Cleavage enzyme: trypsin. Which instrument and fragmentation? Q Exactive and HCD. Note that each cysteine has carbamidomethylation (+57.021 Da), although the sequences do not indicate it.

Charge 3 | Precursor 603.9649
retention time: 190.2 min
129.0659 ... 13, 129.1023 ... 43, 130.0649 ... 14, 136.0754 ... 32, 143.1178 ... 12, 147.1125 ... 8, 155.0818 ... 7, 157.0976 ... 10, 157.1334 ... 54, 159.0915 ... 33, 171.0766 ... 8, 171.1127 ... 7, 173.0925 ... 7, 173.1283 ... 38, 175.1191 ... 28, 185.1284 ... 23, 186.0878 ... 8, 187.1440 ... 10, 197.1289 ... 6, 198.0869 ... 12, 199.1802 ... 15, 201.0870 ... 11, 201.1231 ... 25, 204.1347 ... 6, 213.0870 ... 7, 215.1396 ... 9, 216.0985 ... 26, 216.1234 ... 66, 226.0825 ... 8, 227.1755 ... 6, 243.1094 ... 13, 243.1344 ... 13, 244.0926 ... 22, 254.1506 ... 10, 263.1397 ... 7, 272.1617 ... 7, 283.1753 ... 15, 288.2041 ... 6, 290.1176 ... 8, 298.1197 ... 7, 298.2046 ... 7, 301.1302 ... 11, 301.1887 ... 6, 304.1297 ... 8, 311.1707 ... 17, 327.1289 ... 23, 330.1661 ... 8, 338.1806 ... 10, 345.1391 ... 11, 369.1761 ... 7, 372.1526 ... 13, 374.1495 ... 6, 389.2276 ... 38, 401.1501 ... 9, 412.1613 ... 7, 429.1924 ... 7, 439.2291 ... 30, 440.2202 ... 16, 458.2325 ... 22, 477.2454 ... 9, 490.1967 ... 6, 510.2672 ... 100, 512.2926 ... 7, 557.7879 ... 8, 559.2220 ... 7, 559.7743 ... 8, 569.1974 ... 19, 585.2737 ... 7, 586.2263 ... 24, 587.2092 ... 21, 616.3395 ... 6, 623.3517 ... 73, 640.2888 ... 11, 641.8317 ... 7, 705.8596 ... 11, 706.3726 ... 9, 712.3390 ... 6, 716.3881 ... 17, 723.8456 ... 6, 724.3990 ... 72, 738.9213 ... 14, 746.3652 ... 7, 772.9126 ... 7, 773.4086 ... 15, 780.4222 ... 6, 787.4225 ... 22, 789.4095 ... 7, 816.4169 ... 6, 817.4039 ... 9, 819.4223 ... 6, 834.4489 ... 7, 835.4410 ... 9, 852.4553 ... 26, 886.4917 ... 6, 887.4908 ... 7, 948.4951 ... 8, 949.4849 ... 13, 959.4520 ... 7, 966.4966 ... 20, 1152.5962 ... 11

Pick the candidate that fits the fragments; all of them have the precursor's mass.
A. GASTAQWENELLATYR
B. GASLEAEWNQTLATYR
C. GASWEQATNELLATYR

B fits best.

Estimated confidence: 99%
Fragment ions:
ion	m/z
y(4)	510.2672
y(5)	623.3517
y(6)	724.3990
Imm-W	159.0915
Imm-Y	136.0754
y(3)	439.2291
y(1)	175.1191
b(3)	216.0985
y(7)	852.4553
b(5)	458.2325
y(8)	966.4966
b(4)-H2O	311.1707
b(5)-H2O	440.2202
y(8)-NH3	949.4849
b(2)	129.0659
b(3)-H2O	198.0869
y(9)	1152.5962
b(7)-H2O	640.2888
int. ASL-H2O	254.1506
y(2)	338.1806
y(7)-NH3	835.4410
y(8)-H2O	948.4951
int. SLE	330.1661
y(7)-H2O	834.4489
int. ASL	272.1617